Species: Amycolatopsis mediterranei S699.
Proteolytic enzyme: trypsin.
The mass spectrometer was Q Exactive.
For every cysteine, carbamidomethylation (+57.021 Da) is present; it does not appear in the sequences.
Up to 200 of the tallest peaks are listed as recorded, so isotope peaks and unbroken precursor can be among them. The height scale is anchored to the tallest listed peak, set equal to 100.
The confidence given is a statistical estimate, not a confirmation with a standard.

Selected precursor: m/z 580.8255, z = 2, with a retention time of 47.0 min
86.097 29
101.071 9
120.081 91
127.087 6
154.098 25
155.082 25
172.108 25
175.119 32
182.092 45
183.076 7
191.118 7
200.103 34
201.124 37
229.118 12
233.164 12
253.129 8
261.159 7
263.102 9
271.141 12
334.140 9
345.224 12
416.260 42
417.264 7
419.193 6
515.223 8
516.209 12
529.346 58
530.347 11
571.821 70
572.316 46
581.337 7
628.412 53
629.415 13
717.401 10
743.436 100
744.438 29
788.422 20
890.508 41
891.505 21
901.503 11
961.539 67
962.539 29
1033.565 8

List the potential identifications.
QAAFDVLAAVR (very strong, 99%)

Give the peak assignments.
y_1 175.119, y_3 345.224, y_4 416.260, y_5 529.346, y_6 628.412, y_7 743.436, y_8 890.508, y_9 961.539, b_2 200.103, b_3 271.141, b_2-H2O 182.092, b_2-NH3 183.076, b_3-H2O 253.129, b_5-H2O 515.223, b_5-NH3 516.209, a_1 101.071, a_2 172.108, prec-H2O++ 571.821, internal-FD 263.102, internal-AFD 334.140, L/I immonium 86.097, F immonium 120.081, y_4 isotope 417.264, y_5 isotope 530.347, y_6 isotope 629.415, y_7 isotope 744.438, y_8 isotope 891.505, y_9 isotope 962.539

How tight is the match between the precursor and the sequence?
A theoretical m/z of 580.8248 puts the error at +1.3 ppm.

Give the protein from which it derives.
Ribosomal RNA small subunit methyltransferase B (RAM_14055, A0A9R0NV98), residues 35 to 45.

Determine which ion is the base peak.
That's y_7 at m/z 743.436, in other words the last 7 residues (DVLAAVR), charge 1+.